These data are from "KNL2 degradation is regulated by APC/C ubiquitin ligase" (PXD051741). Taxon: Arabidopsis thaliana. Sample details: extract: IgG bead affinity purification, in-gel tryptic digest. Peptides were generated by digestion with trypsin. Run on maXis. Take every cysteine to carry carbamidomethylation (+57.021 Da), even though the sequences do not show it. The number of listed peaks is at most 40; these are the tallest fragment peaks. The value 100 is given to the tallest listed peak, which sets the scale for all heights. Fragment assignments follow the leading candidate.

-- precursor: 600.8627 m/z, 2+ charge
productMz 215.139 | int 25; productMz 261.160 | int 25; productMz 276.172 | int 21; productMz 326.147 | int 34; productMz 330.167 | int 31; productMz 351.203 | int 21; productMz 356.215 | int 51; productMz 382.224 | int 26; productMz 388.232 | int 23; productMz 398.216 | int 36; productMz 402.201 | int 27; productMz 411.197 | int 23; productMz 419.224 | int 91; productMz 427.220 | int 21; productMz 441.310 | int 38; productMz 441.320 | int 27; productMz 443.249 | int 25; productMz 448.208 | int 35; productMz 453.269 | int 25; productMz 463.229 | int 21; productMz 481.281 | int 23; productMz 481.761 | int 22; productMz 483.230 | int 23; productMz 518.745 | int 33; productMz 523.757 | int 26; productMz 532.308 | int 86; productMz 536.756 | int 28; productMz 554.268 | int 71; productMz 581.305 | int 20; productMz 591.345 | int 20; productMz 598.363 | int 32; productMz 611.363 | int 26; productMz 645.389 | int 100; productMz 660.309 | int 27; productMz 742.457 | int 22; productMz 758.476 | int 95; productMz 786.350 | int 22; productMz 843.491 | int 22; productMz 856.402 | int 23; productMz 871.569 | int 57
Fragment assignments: 261.160 is y2, 330.167 is b3, 356.215 is internal LEL, 402.201 is y4-NH3, 419.224 is y4, 441.310 is internal LLIT, 443.249 is b4, 532.308 is y5, 645.389 is y6, 758.476 is y7, 871.569 is y8
Leading candidate: SLELLLITGNK
Match confidence: 99%
Other contenders: none
Modifications: none; Intensity explained: 45%; Bond coverage: 6 of 10; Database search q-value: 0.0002; Residues the ladder does not order: S1-E3, T8-G9, N10-K11